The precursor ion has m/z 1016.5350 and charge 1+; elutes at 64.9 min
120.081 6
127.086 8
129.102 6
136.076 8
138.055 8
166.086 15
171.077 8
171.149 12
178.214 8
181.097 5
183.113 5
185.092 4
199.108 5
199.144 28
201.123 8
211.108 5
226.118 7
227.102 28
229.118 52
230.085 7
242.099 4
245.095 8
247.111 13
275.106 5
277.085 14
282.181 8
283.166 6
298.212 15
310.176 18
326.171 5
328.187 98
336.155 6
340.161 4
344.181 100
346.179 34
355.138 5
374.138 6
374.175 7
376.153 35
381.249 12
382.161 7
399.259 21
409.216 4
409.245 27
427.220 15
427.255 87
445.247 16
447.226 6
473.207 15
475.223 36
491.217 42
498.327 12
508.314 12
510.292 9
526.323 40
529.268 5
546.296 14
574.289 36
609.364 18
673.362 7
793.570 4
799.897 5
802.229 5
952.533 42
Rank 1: EVVVVM(+15.99)PEV
Chance of being right: 99%
Could also be: -
Precursor neutral mass: 1015.528 Da | Residues whose order the peaks leave open: E1-V2, P7-V9
Fragment ions:
120.081 6 ?
127.086 8 ?
129.102 6 ?
136.076 8 ?
138.055 8 ?
166.086 15 ?
171.077 8 ?
171.149 12 internal VV-CO
178.214 8 ?
181.097 5 ?
183.113 5 ?
185.092 4 ?
199.108 5 internal PE-CO
199.144 28 internal VV
201.123 8 a2
211.108 5 ?
226.118 7 ?
227.102 28 internal PE
229.118 52 b2
230.085 7 ?
242.099 4 ?
245.095 8 internal M(+15.99)P
247.111 13 internal VM(+15.99)
275.106 5 ?
277.085 14 ?
282.181 8 ?
283.166 6 ?
298.212 15 internal VVV
310.176 18 ?
326.171 5 y3-H2O
328.187 98 b3
336.155 6 ?
340.161 4 ?
344.181 100 y3
346.179 34 internal VVM(+15.99)
355.138 5 ?
374.138 6 internal M(+15.99)PE
374.175 7 ?
376.153 35 ?
381.249 12 ?
382.161 7 ?
399.259 21 a4
409.216 4 ?
409.245 27 b4-H2O
427.220 15 y4-CH4SO
427.255 87 b4
445.247 16 internal VVVM(+15.99)
447.226 6 ?
473.207 15 y4-H2O
475.223 36 ?
491.217 42 y4
498.327 12 a5
508.314 12 b5-H2O
510.292 9 ?
526.323 40 b5
529.268 5 ?
546.296 14 ?
574.289 36 ?
609.364 18 b6-CH4SO
673.362 7 b6
793.570 4 ?
799.897 5 ?
802.229 5 ?
952.533 42 precursor-CH4SO

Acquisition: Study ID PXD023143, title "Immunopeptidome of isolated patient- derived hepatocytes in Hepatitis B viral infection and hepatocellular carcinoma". Species: Homo sapiens. Recorded for this sample: extract: HLA-I bound peptides (immunoprecipitation). A protease was not used on the sample before the peptides were measured. Acquired on Orbitrap Fusion Lumos with HCD.